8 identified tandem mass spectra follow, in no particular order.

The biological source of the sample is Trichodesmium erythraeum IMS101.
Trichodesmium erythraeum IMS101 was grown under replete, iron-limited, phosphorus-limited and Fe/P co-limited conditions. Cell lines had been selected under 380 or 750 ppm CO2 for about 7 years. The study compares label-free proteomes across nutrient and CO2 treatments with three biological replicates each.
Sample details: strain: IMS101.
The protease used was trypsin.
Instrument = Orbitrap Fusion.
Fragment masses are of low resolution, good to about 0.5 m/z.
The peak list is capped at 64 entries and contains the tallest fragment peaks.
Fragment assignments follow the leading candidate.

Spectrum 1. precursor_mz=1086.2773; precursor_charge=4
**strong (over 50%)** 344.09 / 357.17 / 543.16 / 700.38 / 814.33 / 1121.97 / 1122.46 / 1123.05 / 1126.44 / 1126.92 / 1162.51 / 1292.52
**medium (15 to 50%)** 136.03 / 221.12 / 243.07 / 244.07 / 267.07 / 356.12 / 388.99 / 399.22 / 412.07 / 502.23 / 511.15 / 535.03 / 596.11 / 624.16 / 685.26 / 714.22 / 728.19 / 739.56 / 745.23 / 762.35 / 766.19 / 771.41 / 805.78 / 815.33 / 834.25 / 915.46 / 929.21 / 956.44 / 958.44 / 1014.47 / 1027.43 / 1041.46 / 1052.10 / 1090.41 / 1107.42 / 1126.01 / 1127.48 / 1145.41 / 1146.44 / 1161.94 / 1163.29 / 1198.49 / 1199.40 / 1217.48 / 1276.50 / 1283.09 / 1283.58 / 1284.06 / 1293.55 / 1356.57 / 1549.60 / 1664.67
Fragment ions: 388.99 [y3+] | 502.23 [y4+] | 700.38 [y6+] | 814.33 [y7+] | 1162.51 [y10+] | 1276.50 [y11+] | 1126.44 [y20++] | 1161.94 [y21++] | 1283.09 [y23++] | 745.23 [b7+] | 956.44 [b9+] | 1292.52 [b25-H2O++] | 1217.48 [y22-H2O++ or y22-NH3++] | 136.03 [imm Y] | 815.33 [y7+ iso1]
Suggested sequence: NEDGTNNPNLFEYGGGVLEAPAENVIHTINGQYNPTLELK
P(correct): 0.90
Intensity explained: 28% | Source protein: Multicopper oxidase, type 2 (Tery_5023, Q10UY9) | Taxon: Trichodesmium erythraeum

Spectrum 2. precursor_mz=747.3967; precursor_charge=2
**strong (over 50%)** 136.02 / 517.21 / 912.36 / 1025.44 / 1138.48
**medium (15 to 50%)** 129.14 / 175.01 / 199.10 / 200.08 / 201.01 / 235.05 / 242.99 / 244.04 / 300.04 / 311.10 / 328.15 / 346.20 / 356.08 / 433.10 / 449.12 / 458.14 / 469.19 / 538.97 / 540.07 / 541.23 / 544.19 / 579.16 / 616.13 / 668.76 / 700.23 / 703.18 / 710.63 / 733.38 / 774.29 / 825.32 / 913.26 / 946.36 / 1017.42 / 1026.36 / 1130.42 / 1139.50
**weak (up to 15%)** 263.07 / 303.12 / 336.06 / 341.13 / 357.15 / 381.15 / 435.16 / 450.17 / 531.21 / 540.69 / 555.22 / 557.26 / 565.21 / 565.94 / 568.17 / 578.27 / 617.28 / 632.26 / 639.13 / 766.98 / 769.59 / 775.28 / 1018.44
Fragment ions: 175.01 [y1+] | 303.12 [y3+] | 450.17 [y4+] | 825.32 [y7+] | 912.36 [y8+] | 1025.44 [y9+] | 1138.48 [y10+] | 242.99 [b3+] | 356.08 [b4+] | 469.19 [b5+] | 433.10 [y4-NH3+] | 565.21 [b6-NH3+] | 328.15 [a4+] | 913.26 [y8+ iso1] | 1026.36 [y9+ iso1] | 1139.50 [y10+ iso1]
Suggested sequence: AGNILISFNNFGAR
P(correct): 0.99
Intensity explained: 36% | Source protein: DUF1350 domain-containing protein (Tery_0912, Q117L3) | Taxon: Trichodesmium erythraeum

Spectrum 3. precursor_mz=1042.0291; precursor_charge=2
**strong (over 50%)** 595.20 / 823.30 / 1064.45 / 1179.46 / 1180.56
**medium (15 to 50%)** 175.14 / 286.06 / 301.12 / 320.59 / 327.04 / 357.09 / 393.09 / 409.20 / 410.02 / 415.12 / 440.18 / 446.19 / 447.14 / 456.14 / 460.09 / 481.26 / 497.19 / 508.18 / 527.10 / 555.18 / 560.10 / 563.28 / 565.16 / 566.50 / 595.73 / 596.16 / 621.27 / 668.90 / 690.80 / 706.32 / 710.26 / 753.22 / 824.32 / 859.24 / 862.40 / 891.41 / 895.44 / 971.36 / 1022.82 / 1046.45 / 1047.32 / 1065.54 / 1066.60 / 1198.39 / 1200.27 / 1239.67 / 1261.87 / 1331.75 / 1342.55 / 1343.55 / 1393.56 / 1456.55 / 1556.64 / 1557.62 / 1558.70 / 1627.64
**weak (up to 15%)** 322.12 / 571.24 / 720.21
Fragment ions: 175.14 [y1+] | 322.12 [y2+] | 409.20 [y3+] | 595.20 [y4+] | 710.26 [y5+] | 823.30 [y6+] | 1064.45 [y8+] | 1179.46 [y9+] | 1342.55 [y10+] | 1556.64 [y12+] | 1627.64 [y13+] | 456.14 [b5+] | 527.10 [b6+] | 1046.45 [y8-H2O+] | 891.41 [y15-H2O++] | 824.32 [y6+ iso1] | 1047.32 [y8-H2O+ iso1] | 1065.54 [y8+ iso1] | 1180.56 [y9+ iso1]
Suggested sequence: IGIGDATLYDQILDWSFR
P(correct): 0.99
Intensity explained: 42% | Source protein: 5-methyltetrahydropteroyltriglutamate--homocysteine methyltransferase (metE, Q117R7) | Taxon: Trichodesmium erythraeum

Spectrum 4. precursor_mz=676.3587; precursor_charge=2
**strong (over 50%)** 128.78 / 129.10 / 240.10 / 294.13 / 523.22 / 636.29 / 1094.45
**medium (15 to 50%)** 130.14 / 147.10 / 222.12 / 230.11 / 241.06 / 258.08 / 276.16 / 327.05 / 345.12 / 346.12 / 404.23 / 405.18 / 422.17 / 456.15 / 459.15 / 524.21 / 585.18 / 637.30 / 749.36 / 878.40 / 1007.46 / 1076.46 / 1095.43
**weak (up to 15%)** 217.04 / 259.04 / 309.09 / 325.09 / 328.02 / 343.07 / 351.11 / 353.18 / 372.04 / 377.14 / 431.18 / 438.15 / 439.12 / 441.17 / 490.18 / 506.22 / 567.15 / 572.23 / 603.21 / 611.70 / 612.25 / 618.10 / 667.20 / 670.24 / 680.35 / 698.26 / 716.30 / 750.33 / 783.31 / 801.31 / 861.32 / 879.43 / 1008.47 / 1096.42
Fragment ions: 147.10 [y1+] | 294.13 [y2+] | 422.17 [y3+] | 523.22 [y4+] | 636.29 [y5+] | 749.36 [y6+] | 878.40 [y7+] | 1007.46 [y8+] | 1094.45 [y9+] | 258.08 [b2+] | 345.12 [b3+] | 603.21 [b5+] | 716.30 [b6+] | 129.10 [y1-H2O+] | 276.16 [y2-H2O+] | 404.23 [y3-H2O+] | 405.18 [y3-NH3+] | 506.22 [y4-NH3+] | 1076.46 [y9-H2O+] | 240.10 [b2-H2O+] | 327.05 [b3-H2O+] | 456.15 [b4-H2O+] | 585.18 [b5-H2O+] | 698.26 [b6-H2O+] | 230.11 [a2+] | 801.31 [a7+] | 667.20 [precursor-H2O++] | 524.21 [y4+ iso1] | 637.30 [y5+ iso1] | 750.33 [y6+ iso1] | 879.43 [y7+ iso1] | 1008.47 [y8+ iso1] | 1095.43 [y9+ iso1]
Suggested sequence: EKSEEILTQFK
P(correct): 0.99
Intensity explained: 70% | Source protein: Uncharacterized protein (Tery_2900, Q110K6) | Taxon: Trichodesmium erythraeum

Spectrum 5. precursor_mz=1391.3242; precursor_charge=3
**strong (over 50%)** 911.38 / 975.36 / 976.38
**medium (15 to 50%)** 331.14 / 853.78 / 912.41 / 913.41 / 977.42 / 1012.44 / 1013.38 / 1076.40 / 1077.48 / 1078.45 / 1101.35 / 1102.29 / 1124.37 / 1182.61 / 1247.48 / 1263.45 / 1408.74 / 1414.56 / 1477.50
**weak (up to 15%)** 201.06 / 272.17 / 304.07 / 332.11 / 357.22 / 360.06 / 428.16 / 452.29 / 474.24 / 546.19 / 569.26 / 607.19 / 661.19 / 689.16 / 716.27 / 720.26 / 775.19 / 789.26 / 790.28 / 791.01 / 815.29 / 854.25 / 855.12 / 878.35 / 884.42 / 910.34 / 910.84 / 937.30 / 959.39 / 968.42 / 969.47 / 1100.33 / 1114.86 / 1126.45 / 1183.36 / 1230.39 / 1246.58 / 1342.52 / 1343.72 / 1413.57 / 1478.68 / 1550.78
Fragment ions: 331.14 [y3+] | 607.19 [y5+] | 720.26 [y6+] | 878.35 [y8+] | 975.36 [y9+] | 1076.40 [y10+] | 1246.58 [y12+] | 1477.50 [y14+] | 546.19 [b5+] | 661.19 [b6+] | 1100.33 [b10+] | 1263.45 [b11+] | 689.16 [b12++] | 789.26 [b14++] | 853.78 [b15++] | 910.34 [b16++] | 1182.61 [b22++] | 304.07 [b3+ or y5++] | 1077.48 [y10+ iso1] | 1478.68 [y14+ iso1]
Suggested sequence: DMGIEDPDKVYNAEELASGETVLFAAC[Carbamidomethyl]GITPGTLM[Oxidation]EGVR
P(correct): 0.99
Intensity explained: 33% | Source protein: D-fructose 1,6-bisphosphatase class 2/sedoheptulose 1,7-bisphosphatase (Tery_0948, Q117I5) | Taxon: Trichodesmium erythraeum

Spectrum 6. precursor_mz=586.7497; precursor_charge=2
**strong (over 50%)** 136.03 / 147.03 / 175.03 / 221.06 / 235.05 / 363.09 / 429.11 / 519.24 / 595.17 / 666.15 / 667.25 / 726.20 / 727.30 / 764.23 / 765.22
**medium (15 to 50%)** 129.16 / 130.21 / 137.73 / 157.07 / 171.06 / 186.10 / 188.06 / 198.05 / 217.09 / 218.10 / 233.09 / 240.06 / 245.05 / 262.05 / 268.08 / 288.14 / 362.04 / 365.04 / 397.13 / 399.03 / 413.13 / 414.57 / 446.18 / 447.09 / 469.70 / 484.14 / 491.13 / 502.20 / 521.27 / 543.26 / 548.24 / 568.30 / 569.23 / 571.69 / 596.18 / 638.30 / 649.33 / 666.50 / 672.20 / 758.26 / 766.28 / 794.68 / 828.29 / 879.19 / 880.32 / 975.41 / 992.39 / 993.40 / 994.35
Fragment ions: 147.03 [y1+] | 218.10 [y2+] | 365.04 [y3+] | 595.17 [y5+] | 726.20 [y6+] | 414.57 [y7++] | 447.09 [b4+] | 429.11 [b4-H2O+] | 171.06 [a2+] | 596.18 [y5+ iso1]
Suggested sequence: [Gln->pyro-Glu]-QSFTMDDFAK
P(correct): 0.90
Intensity explained: 19% | Source protein: SSU ribosomal protein S1P (Tery_2502, Q111W5) | Taxon: Trichodesmium erythraeum

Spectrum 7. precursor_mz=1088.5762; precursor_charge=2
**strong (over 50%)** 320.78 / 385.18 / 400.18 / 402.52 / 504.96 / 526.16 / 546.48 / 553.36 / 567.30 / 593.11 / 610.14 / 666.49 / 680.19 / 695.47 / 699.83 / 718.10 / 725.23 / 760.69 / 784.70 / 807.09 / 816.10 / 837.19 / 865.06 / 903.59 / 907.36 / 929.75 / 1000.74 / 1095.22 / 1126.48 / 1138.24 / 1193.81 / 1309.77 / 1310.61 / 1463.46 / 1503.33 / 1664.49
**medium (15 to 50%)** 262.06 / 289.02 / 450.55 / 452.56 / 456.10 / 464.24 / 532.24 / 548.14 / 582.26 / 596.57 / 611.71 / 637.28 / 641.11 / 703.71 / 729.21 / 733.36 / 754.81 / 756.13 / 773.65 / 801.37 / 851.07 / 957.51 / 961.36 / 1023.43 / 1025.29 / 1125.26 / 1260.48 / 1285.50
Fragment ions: 582.26 [y4+] | 695.47 [y5+] | 957.51 [y7+] | 1309.77 [y11+] | 637.28 [b6-H2O+]
Suggested sequence: INSLINPDSPPAFDLFFLR
P(correct): 0.90
Intensity explained: 7% | Source protein: DUF2817 domain-containing protein (Tery_0530, Q118U2) | Taxon: Trichodesmium erythraeum

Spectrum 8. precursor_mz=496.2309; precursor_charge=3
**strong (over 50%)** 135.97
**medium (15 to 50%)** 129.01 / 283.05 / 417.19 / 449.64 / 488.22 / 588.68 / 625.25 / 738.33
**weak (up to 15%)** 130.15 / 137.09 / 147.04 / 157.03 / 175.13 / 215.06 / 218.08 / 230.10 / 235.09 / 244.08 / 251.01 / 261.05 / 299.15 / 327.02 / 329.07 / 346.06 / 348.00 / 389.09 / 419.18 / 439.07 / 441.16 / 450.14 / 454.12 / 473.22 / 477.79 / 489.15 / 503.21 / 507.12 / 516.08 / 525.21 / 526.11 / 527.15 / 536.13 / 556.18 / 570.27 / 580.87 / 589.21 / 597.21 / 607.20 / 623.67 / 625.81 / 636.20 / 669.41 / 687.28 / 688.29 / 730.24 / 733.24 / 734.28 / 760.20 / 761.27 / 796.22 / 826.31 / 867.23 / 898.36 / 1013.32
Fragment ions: 147.04 [y1+] | 218.08 [y2+] | 346.06 [y3+] | 417.19 [y4+] | 488.22 [y5+] | 625.25 [y6+] | 738.33 [y7+] | 898.36 [y8+] | 449.64 [y8++] | 1013.32 [y9+] | 507.12 [y9++] | 588.68 [y10++] | 589.21 [b4+] | 536.13 [b8++] | 129.01 [y1-H2O+] | 329.07 [y3-NH3+] | 283.05 [a2+] | 135.97 [imm Y] | 489.15 [y5+ iso1]
Suggested sequence: FYYDC[Carbamidomethyl]LHAAQAK
P(correct): 0.99
Intensity explained: 49% | Source protein: Flavin reductase-like, FMN-binding (Tery_0770, Q117X8) | Taxon: Trichodesmium erythraeum